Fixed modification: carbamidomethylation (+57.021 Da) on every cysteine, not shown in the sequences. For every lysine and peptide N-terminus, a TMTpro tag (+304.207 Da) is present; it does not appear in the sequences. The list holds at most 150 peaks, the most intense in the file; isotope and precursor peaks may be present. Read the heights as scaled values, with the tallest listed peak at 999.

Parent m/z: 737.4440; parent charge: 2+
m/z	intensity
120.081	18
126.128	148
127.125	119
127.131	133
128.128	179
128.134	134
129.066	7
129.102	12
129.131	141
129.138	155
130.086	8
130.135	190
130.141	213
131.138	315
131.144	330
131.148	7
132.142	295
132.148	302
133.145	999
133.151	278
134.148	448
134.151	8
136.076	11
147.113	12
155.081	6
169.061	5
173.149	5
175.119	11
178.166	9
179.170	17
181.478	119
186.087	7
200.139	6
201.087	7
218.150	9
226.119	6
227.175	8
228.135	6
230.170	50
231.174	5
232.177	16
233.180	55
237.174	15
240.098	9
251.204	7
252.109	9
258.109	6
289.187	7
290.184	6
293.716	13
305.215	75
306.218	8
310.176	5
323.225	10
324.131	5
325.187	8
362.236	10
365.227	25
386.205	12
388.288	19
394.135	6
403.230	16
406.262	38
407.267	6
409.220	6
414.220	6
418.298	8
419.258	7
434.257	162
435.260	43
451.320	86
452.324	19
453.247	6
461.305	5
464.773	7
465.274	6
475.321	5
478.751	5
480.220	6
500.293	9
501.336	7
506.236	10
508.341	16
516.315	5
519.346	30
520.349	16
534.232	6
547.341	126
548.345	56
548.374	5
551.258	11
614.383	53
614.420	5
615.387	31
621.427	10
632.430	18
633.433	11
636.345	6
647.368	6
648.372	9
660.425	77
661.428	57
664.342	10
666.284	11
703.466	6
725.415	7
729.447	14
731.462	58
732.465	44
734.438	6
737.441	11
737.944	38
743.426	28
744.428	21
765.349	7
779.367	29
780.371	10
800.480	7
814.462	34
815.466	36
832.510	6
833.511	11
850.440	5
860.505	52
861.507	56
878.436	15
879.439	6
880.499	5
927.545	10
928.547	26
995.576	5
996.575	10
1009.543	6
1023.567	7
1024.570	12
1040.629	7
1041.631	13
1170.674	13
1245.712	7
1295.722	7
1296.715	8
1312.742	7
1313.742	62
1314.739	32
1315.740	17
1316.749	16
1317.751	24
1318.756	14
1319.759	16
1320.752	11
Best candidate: ELLAEYK 99%
Mods: only the fixed ones
Elemental formula: C56[13C]14H114N10[15N]4O19
Monoisotopic mass: 1472.8736 Da
Precursor error: -0.1 ppm
Backbone bonds with an ion: 6 of 6
Protein: Sulfite oxidase, mitochondrial (Suox, Q8R086)
Species: Mus musculus
Measured neutral mass: 1472.873 Da
Explained peaks: 451.320 y1 +K, 614.383 y2 +Y, 743.426 y3 +E, 814.462 y4 +A, 927.545 y5 +L, 1040.629 y6 +L, 434.257 b1 +E, 547.341 b2 +L, 660.425 b3 +L, 731.462 b4 +A, 860.505 b5 +E, 1023.567 b6 +Y, 725.415 y3-H2O, 406.262 a1, 519.346 a2, 632.430 a3, 703.466 a4, 832.510 a5, 995.576 a6, 737.441 parent²⁺, 201.087 AE internal, 227.175 LL internal, 136.076 immonium Y, 305.215 tag ion, 126.128 tag reporter, 127.125 tag reporter, 127.131 tag reporter, 128.128 tag reporter, 128.134 tag reporter, 129.131 tag reporter, 129.138 tag reporter, 130.135 tag reporter, 130.141 tag reporter, 131.138 tag reporter, 131.144 tag reporter, 131.148 tag reporter, 132.142 tag reporter, 132.148 tag reporter, 133.145 tag reporter, 133.151 tag reporter, 134.148 tag reporter, 134.151 tag reporter, 306.218 tag ion+i, 407.267 a1+i, 435.260 b1+i, 452.324 y1+i, 520.349 a2+i, 548.345 b2+i, 615.387 y2+i, 633.433 a3+i, 661.428 b3+i, 732.465 b4+i, 744.428 y3+i, 815.466 y4+i, 861.507 b5+i

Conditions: Species listed for the study: Homo sapiens and Mus musculus. The proteins were cleaved with trypsin. The fragmentation method was HCD, and the measurements were made on Orbitrap Eclipse.